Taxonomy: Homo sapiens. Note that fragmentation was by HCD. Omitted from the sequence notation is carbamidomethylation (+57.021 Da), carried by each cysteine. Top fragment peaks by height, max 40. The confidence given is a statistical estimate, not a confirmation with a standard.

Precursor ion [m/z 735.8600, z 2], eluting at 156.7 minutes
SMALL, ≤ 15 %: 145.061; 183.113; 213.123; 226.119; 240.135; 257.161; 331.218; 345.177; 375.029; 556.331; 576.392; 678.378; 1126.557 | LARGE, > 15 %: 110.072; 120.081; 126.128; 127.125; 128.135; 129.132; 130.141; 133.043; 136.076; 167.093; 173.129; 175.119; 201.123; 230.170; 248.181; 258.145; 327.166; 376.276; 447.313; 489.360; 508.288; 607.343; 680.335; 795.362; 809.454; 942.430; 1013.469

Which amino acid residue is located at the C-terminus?
R, that is, arginine.

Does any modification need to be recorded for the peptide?
No, none.

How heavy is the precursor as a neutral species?
1469.705 Da. Working: subtract the proton mass 1.00728 from the m/z, then multiply by 2.

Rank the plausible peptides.
* SGLSLAFDGDSFVR (highly likely)

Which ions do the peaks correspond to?
120.081 → Imm-F
145.061 → b2
175.119 → y1
240.135 → b3-H2O
257.161 → y2-NH3
258.145 → b3
327.166 → b4-H2O
345.177 → b4
508.288 → y4
680.335 → y6
795.362 → y7
942.430 → y8
1013.469 → y9
1126.557 → y10

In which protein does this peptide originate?
IgGFc-binding protein (FCGBP, Q9Y6R7), residues 2183 to 2196.